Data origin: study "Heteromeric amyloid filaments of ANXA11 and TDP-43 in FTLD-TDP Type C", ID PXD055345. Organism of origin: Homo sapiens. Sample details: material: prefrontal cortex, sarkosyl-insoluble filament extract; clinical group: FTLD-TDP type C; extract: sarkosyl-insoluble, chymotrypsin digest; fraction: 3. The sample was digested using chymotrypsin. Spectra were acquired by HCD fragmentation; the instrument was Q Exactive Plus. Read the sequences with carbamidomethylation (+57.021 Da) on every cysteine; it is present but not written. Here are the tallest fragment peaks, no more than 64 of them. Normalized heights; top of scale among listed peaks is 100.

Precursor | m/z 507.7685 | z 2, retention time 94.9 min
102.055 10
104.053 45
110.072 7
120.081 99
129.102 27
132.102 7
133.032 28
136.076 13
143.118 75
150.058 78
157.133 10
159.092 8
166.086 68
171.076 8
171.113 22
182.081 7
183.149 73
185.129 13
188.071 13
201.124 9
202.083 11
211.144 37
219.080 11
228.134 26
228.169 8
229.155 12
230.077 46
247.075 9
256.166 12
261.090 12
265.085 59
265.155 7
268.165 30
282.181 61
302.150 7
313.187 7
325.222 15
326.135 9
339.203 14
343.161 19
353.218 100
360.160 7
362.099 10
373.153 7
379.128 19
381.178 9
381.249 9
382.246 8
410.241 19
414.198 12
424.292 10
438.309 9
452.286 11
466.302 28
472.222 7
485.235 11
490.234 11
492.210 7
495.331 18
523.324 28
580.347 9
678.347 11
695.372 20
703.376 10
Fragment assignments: y1 at 150.058; y2 at 265.085; y3 at 379.128; y4 at 492.210; b2 at 171.113; b3 at 268.165; b4 at 381.249; b5 at 452.286; b6 at 523.324; y2-H2O at 247.075; y3-NH3 at 362.099; a2 at 143.118; a5 at 424.292; a6 at 495.331; IAA internal at 256.166; PIA internal at 282.181; IND internal at 343.161; PIAA internal at 353.218; AIND internal at 414.198; PIAAI internal at 466.302; PIAAIN internal at 580.347; immonium M at 104.053
Best candidate: GLPIAAINDM
Conf.: 99%
Precursor mass error: +0.9 ppm; Matched intensity: 47%; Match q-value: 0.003; Neutral mass: 1013.522 Da